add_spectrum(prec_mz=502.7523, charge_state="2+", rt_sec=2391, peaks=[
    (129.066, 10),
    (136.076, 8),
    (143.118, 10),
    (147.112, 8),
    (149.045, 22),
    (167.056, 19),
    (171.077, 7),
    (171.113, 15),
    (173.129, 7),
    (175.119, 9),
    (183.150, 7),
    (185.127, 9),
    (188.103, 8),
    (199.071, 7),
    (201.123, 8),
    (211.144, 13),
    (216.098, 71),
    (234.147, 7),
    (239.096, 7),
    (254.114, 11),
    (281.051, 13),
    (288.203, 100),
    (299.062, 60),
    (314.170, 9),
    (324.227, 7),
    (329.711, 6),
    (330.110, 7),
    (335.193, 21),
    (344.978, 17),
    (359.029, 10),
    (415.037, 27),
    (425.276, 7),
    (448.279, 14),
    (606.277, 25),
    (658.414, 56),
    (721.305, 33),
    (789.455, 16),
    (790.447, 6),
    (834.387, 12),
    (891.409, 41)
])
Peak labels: 891.409 y7 | 721.305 y5 | 606.277 y4 | 171.113 b2 | 834.387 y6 | 143.118 a2 | 314.170 y2 | 185.127 y1 | 136.076 immonium Y
Top candidate: LGLDYEER[Label:13C(6)15N(4)]
Probability: 99%
Lower-ranked matches: -
Modifications: a heavy SILAC label on R8
Chemical formula: C37[13C]6H67N7[15N]4O16
Calculated monoisotopic mass: 1003.4850 Da
Error: +5.0 ppm
Share of listed intensity explained: 22%
Bond coverage: 6 of 7
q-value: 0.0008
Protein's organism: Homo sapiens

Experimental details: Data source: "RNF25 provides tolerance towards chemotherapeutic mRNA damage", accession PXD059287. The sample material stems from Homo sapiens. Experimental condition: strain: HAP1; material: cells; dose: 5 µM; time: 4 hours; extract: diGly (ubiquitin remnant) peptide enrichment. For digestion, trypsin was used. How were the spectra acquired? On Q Exactive Plus, using HCD.